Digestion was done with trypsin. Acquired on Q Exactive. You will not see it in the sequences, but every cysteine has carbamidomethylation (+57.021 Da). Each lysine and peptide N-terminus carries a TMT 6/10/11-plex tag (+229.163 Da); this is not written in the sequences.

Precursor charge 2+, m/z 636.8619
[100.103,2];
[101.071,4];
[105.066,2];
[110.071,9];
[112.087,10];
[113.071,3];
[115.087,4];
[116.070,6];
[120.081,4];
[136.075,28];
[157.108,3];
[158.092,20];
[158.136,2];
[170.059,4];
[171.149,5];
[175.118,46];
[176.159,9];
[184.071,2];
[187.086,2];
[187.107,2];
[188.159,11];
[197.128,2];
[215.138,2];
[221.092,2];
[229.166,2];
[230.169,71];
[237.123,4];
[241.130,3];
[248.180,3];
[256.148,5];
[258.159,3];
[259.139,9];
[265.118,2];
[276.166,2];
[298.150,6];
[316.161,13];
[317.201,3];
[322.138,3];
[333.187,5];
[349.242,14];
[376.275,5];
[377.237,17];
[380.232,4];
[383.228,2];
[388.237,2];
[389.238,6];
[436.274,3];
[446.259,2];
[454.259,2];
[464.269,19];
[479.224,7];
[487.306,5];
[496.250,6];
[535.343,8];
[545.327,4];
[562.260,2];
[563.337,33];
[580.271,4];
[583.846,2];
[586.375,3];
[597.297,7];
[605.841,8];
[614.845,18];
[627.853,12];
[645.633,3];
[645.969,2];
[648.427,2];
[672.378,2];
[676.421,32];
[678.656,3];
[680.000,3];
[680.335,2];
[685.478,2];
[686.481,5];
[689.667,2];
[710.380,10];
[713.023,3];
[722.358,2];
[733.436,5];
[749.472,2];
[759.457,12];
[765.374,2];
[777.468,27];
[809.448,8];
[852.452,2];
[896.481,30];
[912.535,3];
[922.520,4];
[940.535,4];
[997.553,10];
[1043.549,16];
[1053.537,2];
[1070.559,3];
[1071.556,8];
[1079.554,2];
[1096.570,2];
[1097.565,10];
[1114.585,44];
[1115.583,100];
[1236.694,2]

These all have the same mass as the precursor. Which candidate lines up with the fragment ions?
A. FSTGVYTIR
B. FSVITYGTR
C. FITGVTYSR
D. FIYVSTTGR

Which one? B, FSVITYGTR.

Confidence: 99%
Peak identities:
y1 175.118
y2 276.166
y3 333.187
y4 496.250
y5 597.297
y6 710.380
y7 809.448
y8 896.481
b1 377.237
b2 464.269
b3 563.337
b4 676.421
b5 777.468
b6 940.535
b7 997.553
y1-H2O 157.108
y1-NH3 158.092
y2-NH3 259.139
y3-NH3 316.161
y4-NH3 479.224
y5-NH3 580.271
b2-H2O 446.259
b3-H2O 545.327
b5-H2O 759.457
b6-H2O 922.520
a1 349.242
a2 436.274
a3 535.343
a4 648.427
a5 749.472
a6 912.535
parent-H2O^2+ 627.853
int. SV 187.107
int. IT-H2O 197.128
int. IT 215.138
int. YG 221.092
int. TY-CO 237.123
int. TY 265.118
int. TYG 322.138
immonium R-NH3 112.087
immonium F 120.081
immonium Y 136.075
tag ion 230.169